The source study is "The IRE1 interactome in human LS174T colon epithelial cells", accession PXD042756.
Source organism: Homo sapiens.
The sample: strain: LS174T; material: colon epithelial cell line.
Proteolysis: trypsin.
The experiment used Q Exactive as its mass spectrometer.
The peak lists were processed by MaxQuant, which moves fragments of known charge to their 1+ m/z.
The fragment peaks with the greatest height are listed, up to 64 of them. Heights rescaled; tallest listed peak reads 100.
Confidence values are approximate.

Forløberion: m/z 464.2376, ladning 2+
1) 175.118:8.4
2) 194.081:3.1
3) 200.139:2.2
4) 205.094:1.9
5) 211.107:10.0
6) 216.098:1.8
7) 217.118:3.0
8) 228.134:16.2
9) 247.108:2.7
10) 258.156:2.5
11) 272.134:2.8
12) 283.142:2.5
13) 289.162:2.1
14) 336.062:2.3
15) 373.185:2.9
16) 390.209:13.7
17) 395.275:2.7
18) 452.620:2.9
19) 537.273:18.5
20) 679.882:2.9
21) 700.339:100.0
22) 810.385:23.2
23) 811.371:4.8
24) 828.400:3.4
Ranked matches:
1) VQYFTNR (0.99)
Intensity explained: 89% | Cleavages seen: 6 of 6 | Protein: Serine/threonine-protein kinase/endoribonuclease IRE2 (ERN2, Q76MJ5) | Protein positions: 879-885 | Species: Homo sapiens | Termini: one end was not made by the enzyme | Order not shown by the fragments: none
Ion assignments: 175.118 [y1] | 200.139 [a2] | 211.107 [b2-NH3] | 216.098 [int TN] | 228.134 [b2] | 272.134 [y2-NH3] | 289.162 [y2] | 373.185 [b3-H2O] | 390.209 [y3] | 537.273 [y4] | 700.339 [y5] | 810.385 [y6-H2O] | 811.371 [y6-NH3] | 828.400 [y6]